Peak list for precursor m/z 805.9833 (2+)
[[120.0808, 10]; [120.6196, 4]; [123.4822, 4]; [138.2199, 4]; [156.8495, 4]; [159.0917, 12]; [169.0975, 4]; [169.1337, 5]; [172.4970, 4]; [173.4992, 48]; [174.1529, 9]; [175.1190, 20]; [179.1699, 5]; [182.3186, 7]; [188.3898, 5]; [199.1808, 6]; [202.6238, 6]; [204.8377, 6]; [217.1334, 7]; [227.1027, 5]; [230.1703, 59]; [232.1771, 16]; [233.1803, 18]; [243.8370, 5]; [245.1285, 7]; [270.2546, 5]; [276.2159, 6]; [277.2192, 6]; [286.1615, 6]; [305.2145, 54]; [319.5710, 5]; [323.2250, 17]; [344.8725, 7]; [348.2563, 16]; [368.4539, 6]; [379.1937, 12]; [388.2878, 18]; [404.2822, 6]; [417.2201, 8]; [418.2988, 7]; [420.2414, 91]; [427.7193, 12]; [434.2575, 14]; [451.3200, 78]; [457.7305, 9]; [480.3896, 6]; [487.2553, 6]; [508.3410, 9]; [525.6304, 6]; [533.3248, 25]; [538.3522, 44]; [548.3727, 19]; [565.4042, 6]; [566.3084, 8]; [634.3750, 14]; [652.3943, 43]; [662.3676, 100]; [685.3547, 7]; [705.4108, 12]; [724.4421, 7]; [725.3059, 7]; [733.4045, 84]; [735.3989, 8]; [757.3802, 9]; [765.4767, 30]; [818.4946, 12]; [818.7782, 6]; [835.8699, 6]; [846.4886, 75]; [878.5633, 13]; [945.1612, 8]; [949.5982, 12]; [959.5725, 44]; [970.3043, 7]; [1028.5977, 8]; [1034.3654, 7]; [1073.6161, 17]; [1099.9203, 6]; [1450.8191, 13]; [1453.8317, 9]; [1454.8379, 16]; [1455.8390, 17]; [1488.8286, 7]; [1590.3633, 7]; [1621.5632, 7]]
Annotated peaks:
305.2145,whole tag
420.2414,b1
451.3200,y1
533.3248,b2
538.3522,y2
634.3750,a3
652.3943,y3
662.3676,b3
705.4108,a4
733.4045,b4
765.4767,y4
818.4946,a5
846.4886,b5
878.5633,y5
949.5982,y6
959.5725,b6
1073.6161,b7
Peptide: [TMTpro]-DLEALLNSK[TMTpro], almost certain
Calculated monoisotopic mass: 1609.9536 Da
Error: -1.0 ppm
Order not fixed by the main ion series: none

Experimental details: Organism(s): Rattus norvegicus. Recorded for this sample: material: whole brain. Proteins were proteolysed with trypsin. Fragmentation: HCD; instrument: Orbitrap Fusion.